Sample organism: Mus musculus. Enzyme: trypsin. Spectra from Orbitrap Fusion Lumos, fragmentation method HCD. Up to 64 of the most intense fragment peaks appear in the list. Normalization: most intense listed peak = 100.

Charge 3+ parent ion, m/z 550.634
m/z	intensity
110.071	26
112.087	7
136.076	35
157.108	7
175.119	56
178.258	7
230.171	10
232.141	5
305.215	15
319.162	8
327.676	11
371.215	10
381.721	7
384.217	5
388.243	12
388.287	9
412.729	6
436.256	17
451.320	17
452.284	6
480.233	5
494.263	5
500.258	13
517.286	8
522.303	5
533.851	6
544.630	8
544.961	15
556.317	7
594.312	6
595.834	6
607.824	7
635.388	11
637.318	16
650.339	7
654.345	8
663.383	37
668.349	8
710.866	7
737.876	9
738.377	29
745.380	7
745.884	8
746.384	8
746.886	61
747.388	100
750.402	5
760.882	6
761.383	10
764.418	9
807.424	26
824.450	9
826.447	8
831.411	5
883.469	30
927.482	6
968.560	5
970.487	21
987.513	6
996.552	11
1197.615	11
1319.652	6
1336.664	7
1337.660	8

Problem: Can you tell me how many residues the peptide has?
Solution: 11 residues long.

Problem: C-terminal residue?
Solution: Arginine, R.

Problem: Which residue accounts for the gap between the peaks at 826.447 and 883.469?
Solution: The residue mass of glycine (G) is 57.021, which matches the gap of 57.022.

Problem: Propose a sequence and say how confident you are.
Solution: [+304.2071]-MNLYGLHEGRR
ID confidence: firm, 99%

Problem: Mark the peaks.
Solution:
m/z 175.119: y1
m/z 388.243: y3
m/z 517.286: y4
m/z 654.345: y5
m/z 327.676: y5(2+)
m/z 384.217: y6(2+)
m/z 824.450: y7
m/z 412.729: y7(2+)
m/z 987.513: y8
m/z 494.263: y8(2+)
m/z 607.824: y10(2+)
m/z 436.256: b1
m/z 663.383: b3
m/z 826.447: b4
m/z 883.469: b5
m/z 996.552: b6
m/z 157.108: y1-18
m/z 371.215: y3-17
m/z 500.258: y4-17
m/z 637.318: y5-17
m/z 319.162: y5-17(2+)
m/z 750.402: y6-17
m/z 807.424: y7-17
m/z 970.487: y8-17
m/z 1197.615: y10-17
m/z 522.303: a2
m/z 635.388: a3
m/z 968.560: a6
m/z 544.630: p-18(3+)
m/z 544.961: p-17(3+)
m/z 480.233: internal HEGR
m/z 110.071: imm H
m/z 112.087: imm R-17
m/z 136.076: imm Y
m/z 305.215: cleaved tag

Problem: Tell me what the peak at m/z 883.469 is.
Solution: Assignment for m/z 883.469: b5, i.e. the first 5 residues (MNLYG), charge 1+.

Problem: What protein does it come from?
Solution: Tenascin XB (Tnxb, A0A5F8MPH8), residues 2483 to 2493; number of other genes with the same peptide: 1.